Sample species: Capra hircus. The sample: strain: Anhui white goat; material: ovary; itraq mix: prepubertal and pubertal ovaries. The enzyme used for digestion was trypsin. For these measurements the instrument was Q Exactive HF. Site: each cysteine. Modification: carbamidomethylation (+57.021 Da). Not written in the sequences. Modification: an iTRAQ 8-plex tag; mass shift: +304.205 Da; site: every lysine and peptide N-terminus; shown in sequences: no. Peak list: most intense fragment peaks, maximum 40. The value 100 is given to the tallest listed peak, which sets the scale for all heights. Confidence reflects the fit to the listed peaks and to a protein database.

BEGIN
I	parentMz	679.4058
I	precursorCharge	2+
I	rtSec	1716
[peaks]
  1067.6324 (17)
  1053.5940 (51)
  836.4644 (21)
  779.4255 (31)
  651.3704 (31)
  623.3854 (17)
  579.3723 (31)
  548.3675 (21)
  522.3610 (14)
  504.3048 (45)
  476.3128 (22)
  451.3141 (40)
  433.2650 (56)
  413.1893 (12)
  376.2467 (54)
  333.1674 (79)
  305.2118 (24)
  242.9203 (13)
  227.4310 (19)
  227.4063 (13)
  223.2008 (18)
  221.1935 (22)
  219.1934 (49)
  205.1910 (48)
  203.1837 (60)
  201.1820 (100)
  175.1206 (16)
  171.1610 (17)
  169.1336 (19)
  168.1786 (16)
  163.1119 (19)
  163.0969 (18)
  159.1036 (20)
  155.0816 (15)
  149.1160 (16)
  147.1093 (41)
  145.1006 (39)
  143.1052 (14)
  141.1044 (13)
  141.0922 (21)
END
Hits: {"AGAFQGAK": 0.99}
Calculated monoisotopic mass: 1356.7975 Da
Precursor mass error: -0.3 ppm
Share of listed intensity explained: 28%
Cleavages seen: 6 of 7
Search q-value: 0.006
Precursor neutral mass: 1356.797 Da
Order not shown by the fragments: G6-A7
Fragment assignments:
- 305.2118: cleaved tag
- 376.2467: b1
- 433.2650: b2
- 451.3141: y1
- 476.3128: a3
- 504.3048: b3
- 579.3723: y3
- 651.3704: b4
- 779.4255: b5